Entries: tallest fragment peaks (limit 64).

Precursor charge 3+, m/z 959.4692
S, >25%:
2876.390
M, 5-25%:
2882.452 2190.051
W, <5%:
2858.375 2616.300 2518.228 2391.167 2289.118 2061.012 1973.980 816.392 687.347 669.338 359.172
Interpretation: VC[Carbamidomethyl]VQTVESGAM[Oxidation]TK[hydroxyisobutyryl]DLAGC[Carbamidomethyl]IHGLSNVK (30%)
Annotated peaks: 1973.980: y18, 2061.012: y19, 2190.051: y20, 2289.118: y21, 2518.228: y23, 359.172: b3, 687.347: b6, 816.392: b7, 669.338: b6-18, 2876.390: precursor

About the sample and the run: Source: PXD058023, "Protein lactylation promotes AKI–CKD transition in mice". The biological material was derived from Mus musculus. Conditions of this sample: material: kidney. The proteins underwent trypsin digestion. Data were collected on timsTOF Pro. Note that fragments of known charge are reported as if singly charged.